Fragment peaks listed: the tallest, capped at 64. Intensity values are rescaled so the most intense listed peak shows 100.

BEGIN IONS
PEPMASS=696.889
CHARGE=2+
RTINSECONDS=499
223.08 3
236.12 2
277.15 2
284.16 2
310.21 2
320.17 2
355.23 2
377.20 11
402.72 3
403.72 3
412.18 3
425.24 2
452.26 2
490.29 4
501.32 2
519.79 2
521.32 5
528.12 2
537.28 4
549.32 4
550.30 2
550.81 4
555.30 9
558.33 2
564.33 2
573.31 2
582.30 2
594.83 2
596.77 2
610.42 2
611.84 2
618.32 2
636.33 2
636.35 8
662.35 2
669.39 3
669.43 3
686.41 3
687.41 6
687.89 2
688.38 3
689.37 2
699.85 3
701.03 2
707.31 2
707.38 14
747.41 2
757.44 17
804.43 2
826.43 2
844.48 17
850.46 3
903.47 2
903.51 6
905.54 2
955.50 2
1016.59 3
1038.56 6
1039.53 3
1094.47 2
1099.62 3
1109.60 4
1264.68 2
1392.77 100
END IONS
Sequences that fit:
  GILAH(cam)SAPVLTEK	0.90
PTMs: carbamidomethylation on H5
Calculated mass: 1391.7773 Da
Explained intensity: 72%
Bond coverage: 9 of 12
Organism: Mus musculus
Measured neutral mass: 1391.763 Da
Stretches of unproven order: G1-I2, T11-K13
Assigned peaks: 310.21 internal PVL, 355.23 b4, 377.20 y3, 402.72 b8 2+, 452.26 b9 2+, 490.29 y4, 519.79 y9 2+, 549.32 b5, 555.30 y10 2+, 611.84 y11 2+, 618.32 b6-H2O, 636.35 b6, 669.39 y6-NH3, 686.41 y6, 687.89 parent-H2O 2+, 688.38 parent-NH3 2+, 689.37 b7-H2O, 707.38 b7, 757.44 y7, 804.43 b8, 844.48 y8, 903.51 b9, 1016.59 b10, 1038.56 y9, 1099.62 b11-H2O, 1109.60 y10, 1392.77 parent

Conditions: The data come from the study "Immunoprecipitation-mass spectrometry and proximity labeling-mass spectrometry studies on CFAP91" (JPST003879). The sample was sourced from Mus musculus. Conditions of this sample: method: nanoLC-MS/MS, timsTOF Pro. The enzyme used for digestion was trypsin.